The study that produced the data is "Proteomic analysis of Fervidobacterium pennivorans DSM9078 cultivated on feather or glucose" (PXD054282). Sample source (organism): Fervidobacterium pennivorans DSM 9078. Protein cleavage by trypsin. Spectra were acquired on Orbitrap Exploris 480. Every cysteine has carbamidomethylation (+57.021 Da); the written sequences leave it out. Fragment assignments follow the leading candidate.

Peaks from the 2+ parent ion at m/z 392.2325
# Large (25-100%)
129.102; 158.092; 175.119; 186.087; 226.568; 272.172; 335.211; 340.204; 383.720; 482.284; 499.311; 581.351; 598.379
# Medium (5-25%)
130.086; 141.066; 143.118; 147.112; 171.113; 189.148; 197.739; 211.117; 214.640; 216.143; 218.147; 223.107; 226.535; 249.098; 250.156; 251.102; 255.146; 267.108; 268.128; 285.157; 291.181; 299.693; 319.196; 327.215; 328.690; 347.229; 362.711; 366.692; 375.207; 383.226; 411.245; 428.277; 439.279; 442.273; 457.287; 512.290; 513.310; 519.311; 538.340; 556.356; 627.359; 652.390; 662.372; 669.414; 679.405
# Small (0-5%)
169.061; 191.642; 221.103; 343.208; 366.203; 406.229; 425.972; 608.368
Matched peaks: 175.12 -> y1 +R; 272.17 -> y2 +P; 428.28 -> y3 +R; 499.31 -> y4 +A; 250.16 -> y4++; 598.38 -> y5 +V; 299.69 -> y5++; 669.41 -> y6 +A; 335.21 -> y6++; 186.09 -> b2 +NA; 285.16 -> b3 +V; 512.29 -> b5 +AR; 255.15 -> y2-NH3; 411.25 -> y3-NH3; 482.28 -> y4-NH3; 581.35 -> y5-NH3; 291.18 -> y5-NH3++; 652.39 -> y6-NH3; 169.06 -> b2-NH3; 268.13 -> b3-NH3; 158.09 -> a2; 383.23 -> prec-H2O++; 383.72 -> prec-NH3++; 143.12 -> int. AV-CO; 171.11 -> int. AV; 327.22 -> int. VAR
Likeliest peptide: NAVARPR
P(correct): 99%
Monoisotopic mass: 782.4511 Da; Precursor error: -0.9 ppm; Explained intensity: 63%; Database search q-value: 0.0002; From protein: Carbohydrate ABC transporter substrate-binding protein, CUT1 family (Ferpe_1239, H9UCT4); Position in protein: 375-381; Species: Fervidobacterium pennivorans; Neutral mass: 782.450 Da